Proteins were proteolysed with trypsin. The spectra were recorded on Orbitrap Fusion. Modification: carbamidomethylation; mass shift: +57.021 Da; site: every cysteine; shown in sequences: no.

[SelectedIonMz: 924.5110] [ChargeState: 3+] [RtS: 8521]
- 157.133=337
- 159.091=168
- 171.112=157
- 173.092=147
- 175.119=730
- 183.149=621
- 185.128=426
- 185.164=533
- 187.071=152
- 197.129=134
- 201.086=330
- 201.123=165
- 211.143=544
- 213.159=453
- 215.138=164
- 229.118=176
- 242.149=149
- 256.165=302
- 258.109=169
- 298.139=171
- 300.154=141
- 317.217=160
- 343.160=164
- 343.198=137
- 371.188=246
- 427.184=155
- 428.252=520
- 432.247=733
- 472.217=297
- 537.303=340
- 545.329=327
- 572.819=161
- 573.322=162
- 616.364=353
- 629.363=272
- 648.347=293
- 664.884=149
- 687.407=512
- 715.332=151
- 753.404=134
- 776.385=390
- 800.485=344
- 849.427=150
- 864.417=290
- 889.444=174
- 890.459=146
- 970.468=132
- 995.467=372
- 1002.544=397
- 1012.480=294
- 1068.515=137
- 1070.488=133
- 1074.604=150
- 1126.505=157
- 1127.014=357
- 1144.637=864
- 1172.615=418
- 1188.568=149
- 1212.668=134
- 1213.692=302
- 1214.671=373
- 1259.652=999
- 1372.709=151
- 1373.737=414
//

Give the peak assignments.
1259.652 -> y(12), 1144.637 -> b(12), 432.247 -> y(4), 428.252 -> b(9)++, 687.407 -> y(7), 1172.615 -> y(11), 1002.544 -> b(10), 616.364 -> y(6), 800.485 -> y(8), 537.303 -> b(11)++, 545.329 -> y(5), 256.165 -> int AAL, 629.363 -> b(13)++, 258.109 -> int EAG, 573.322 -> b(12)++ isotope, 572.819 -> b(12)++, 317.217 -> y(3), 1372.709 -> y(13), 664.884 -> b(14)++, 242.149 -> int AGI, 300.154 -> int VEA, 343.198 -> int AALS

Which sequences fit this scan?
KLVEAGIGSFAALAALSDEQIAAIDAVK (99%)

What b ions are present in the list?
b9, b10, b11, b12, b13 and b14.

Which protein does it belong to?
Large ribosomal subunit protein bL21 (rplU, Q5LRY0, Ruegeria pomeroyi), residues 151 to 178.

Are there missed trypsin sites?
1 missed, following K1.

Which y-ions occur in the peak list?
y3, y4, y5, y6, y7, y8, y11, y12 and y13.